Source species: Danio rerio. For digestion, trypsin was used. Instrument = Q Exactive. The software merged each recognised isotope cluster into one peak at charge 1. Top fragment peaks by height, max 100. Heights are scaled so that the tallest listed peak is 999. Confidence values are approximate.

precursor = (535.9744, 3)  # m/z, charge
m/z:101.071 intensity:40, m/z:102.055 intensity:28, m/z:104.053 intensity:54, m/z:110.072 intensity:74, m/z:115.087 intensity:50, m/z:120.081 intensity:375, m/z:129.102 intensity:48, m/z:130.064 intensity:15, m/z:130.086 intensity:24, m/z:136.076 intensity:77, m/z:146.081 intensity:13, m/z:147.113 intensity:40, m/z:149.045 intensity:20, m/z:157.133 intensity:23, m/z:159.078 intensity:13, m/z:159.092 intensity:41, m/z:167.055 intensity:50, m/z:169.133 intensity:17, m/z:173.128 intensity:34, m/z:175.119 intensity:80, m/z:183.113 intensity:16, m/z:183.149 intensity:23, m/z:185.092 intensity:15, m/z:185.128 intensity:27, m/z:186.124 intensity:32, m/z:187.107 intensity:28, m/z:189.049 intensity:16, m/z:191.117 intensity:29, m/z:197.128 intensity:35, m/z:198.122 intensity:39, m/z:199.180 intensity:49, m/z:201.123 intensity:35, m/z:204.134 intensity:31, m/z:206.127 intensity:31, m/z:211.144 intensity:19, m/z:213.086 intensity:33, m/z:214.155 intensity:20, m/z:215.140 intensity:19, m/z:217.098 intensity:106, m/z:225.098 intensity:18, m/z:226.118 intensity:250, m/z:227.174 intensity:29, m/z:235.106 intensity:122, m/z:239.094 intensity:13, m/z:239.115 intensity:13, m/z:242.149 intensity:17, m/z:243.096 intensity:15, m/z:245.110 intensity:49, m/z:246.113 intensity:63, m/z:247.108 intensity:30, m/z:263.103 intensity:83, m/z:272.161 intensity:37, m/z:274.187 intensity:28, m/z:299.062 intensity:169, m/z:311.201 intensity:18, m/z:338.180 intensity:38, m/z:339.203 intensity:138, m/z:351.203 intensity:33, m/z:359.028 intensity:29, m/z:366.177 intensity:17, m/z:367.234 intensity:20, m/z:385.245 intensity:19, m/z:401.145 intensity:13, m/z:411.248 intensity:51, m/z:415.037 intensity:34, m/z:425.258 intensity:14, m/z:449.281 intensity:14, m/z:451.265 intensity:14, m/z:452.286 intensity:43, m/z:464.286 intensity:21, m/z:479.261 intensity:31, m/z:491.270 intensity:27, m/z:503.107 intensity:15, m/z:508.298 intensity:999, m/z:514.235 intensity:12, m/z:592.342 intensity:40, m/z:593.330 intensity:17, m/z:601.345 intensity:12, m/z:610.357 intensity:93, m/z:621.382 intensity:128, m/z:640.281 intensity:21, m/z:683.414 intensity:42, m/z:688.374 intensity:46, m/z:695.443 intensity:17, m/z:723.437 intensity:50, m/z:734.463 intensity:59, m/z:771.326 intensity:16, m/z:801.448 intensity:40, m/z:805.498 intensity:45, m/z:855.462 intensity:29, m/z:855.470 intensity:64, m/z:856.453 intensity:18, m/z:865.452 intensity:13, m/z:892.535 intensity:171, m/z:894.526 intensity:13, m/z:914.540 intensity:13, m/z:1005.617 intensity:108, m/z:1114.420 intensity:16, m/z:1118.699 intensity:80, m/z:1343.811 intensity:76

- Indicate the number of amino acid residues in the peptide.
  Length: 14 residues.

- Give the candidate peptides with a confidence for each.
    FDPQLLSALLPHVR (0.99)

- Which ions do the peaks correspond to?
  508.298 y4; 120.081 Imm-F; 226.118 int(PQ); 892.535 y8; 339.203 int(PQL); 621.382 y5; 235.106 a2; 1005.617 y9; 610.357 int(PQLLSA); 263.103 b2; 1118.699 y10; 175.119 y1; 1343.811 y12; 110.072 Imm-H; 734.463 y6; 411.248 y3; 199.180 int(LL-CO); 805.498 y7; 452.286 int(PQLL); 101.071 Imm-Q; 198.122 int(PQ-CO); 272.161 int(LSA); 201.123 int(LS); 173.128 int(LS-CO); 213.086 int(DP); 206.127 y3^2+; 227.174 int(LL); 274.187 y2; 185.128 int(AL); 491.270 y4-NH3; 183.149 int(LP-CO); 157.133 int(AL-CO); 214.155 int(QL-CO); 211.144 int(LP); 385.245 int(LLSA); 242.149 int(QL); 183.113 int(LS-H2O); 185.092 int(DP-CO); 159.078 int(SA)

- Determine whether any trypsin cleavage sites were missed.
  It has none.